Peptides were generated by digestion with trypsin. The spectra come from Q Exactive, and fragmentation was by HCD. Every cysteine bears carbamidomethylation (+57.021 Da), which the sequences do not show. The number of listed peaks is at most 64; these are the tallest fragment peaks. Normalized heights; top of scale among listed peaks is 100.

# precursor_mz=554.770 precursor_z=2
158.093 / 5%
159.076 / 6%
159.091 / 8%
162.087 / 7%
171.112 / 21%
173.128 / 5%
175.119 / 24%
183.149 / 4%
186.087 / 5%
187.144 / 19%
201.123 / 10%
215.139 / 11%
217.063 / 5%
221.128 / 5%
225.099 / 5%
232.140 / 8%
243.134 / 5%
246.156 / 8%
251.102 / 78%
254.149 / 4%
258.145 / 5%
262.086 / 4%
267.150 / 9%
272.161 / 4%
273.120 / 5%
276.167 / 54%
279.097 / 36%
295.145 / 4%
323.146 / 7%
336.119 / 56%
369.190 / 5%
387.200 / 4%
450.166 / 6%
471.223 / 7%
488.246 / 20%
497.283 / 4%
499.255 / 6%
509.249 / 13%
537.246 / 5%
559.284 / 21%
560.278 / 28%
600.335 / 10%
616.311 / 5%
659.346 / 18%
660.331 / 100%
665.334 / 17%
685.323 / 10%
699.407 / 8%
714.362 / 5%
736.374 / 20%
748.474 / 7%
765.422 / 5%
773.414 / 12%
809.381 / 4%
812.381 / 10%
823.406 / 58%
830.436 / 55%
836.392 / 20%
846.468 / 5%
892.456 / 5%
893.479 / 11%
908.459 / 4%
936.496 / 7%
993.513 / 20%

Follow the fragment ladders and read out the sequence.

Given a precursor m/z of 554.770 and a charge of 2+, the neutral mass equals 1107.525 Da.

y series, C-terminal residue first, counted from water plus a proton (19.018):
y1 175.119: +156.101 = R
y2 276.167: +101.048 = T
y4 488.246: +212.079 = possibly D + P (order not shown)
y5 559.284: +71.038 = A
y6 660.331: +101.047 = T
y7 773.414: +113.083 = L/I
y8 830.436: +57.022 = G
Going from the last y ion to the whole peptide (MH+): 278.10 = possibly D + Y, or F + M (order not shown)

b ions, from the N-terminus, starting at a proton (1.007):
b2 279.097: +278.090 = possibly D + Y, or F + M, or M + M(+15.99) (order not shown)
b3 336.119: +57.022 = G

That gives <gap 278.090>GLTA<gap 212.079>TR; these steps do not settle the rest. I and L are not distinguished.

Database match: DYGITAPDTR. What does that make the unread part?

Gap 278.090 -> DY (278.090)
Gap 212.079 -> PD (212.080)
The whole peptide comes to 1107.520 Da, against 1107.525 measured.

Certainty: confident, 99%
Peak identities: 175.119 (y1+), 276.167 (y2+), 488.246 (y4+), 559.284 (y5+), 660.331 (y6+), 773.414 (y7+), 830.436 (y8+), 279.097 (b2+), 336.119 (b3+), 158.093 (y1-NH3+), 471.223 (y4-NH3+), 251.102 (a2+), 171.112 (GI internal), 187.144 (IT-CO internal), 215.139 (IT internal), 254.149 (GIT-H2O internal), 272.161 (GIT internal)